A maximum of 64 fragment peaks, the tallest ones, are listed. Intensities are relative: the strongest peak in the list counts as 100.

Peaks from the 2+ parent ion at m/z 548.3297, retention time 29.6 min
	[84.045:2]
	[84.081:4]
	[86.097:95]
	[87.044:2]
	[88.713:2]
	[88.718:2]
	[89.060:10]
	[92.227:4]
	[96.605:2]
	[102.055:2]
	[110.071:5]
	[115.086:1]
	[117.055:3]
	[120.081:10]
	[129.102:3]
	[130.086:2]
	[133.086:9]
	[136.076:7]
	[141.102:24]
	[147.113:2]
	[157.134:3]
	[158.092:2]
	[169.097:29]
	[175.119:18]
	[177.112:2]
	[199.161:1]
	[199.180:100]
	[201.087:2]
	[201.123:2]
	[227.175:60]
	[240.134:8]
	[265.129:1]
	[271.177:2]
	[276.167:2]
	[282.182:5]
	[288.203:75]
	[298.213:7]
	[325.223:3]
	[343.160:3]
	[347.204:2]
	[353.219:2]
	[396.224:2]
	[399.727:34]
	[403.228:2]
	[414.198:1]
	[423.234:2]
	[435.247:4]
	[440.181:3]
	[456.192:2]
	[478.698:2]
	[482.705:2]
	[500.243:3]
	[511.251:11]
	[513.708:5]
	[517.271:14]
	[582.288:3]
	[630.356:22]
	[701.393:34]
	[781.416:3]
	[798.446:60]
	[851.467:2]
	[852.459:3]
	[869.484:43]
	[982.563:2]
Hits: {"LIAPAINDIR": "99%"}
PTMs: none; Elemental formula: C49H86N14O14; Precursor mass error: +0.0 ppm; Matched intensity: 86%; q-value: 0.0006; Peptide ends: one end was not made by the enzyme; Order not shown by the fragments: none
Matched peaks: imm L/I 86.097; AP-CO internal 141.102; y1-NH3+ 158.092; AP internal 169.097; y1+ 175.119; a2+ 199.180; b2+ 227.175; APA internal 240.134; y2-NH3+ 271.177; IAP internal 282.182; y2+ 288.203; b3+ 298.213; IND internal 343.160; IAPA internal 353.219; PAIN internal 396.224; y7++ 399.727; y3+ 403.228; AIND internal 414.198; y8++ 435.247; y4-NH3+ 500.243; PAIND internal 511.251; y4+ 517.271; y5+ 630.356; y6+ 701.393; y7-NH3+ 781.416; y7+ 798.446; y8-H2O+ 851.467; y8-NH3+ 852.459; y8+ 869.484; y9+ 982.563

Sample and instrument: This one is from Drosophila melanogaster. The study asks which fat body-derived humoral proteins, secreted through the Golgi, support wing imaginal disc repair in Drosophila larvae. Golgi-targeted (Mgat2-V5-TurboID), ER-targeted (BirA*G3-ER) or cytosolic (V5-TurboID) biotin ligases were expressed in the fat body. Biotinylated hemolymph proteins were profiled at 0 h and 6 h after genetic wing disc ablation, or without ablation, in three biological replicates. Experimental condition: material: larval hemolymph; genotype: fat body Mgat2-V5-TurboID (Golgi-targeted); treatment: wing disc ablation. Proteolytic enzyme: trypsin. Spectra from Q Exactive, fragmentation method HCD.